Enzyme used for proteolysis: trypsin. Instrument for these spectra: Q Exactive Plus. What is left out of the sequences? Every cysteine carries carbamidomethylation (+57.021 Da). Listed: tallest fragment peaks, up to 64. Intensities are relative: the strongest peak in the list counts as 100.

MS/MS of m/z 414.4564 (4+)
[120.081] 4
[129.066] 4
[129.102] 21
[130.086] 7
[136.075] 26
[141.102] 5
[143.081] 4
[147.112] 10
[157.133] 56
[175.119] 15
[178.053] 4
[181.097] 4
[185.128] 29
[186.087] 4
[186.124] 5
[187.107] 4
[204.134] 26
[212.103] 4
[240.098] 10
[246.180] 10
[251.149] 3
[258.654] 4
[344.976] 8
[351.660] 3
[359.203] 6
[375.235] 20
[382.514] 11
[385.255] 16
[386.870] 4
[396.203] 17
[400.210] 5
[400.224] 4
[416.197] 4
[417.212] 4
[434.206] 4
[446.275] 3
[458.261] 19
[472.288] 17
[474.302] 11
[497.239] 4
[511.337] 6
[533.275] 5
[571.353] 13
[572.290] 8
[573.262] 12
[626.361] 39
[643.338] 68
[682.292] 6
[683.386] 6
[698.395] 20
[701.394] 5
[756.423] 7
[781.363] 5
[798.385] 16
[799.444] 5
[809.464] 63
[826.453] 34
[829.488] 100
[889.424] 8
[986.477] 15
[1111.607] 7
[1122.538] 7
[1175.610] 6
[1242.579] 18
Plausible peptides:
1. KSMSVYCTPNKPSR [90%]
Modifications: only the fixed ones | Monoisotopic mass: 1653.7967 Da | Error: -0.1 ppm | Cleavages seen: 6 of 13 | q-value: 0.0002 | Neutral mass: 1653.796 Da | Stretches of unproven order: K1-S4, Y6-C7, P9-K11, P12-S13
Fragment assignments:
175.119	y1+
359.203	y3+
698.395	y6+
799.444	y7+
400.224	y7++
1122.538	y9+
434.206	b4+
533.275	b5+
416.197	b4-H2O+
136.075	imm(Y)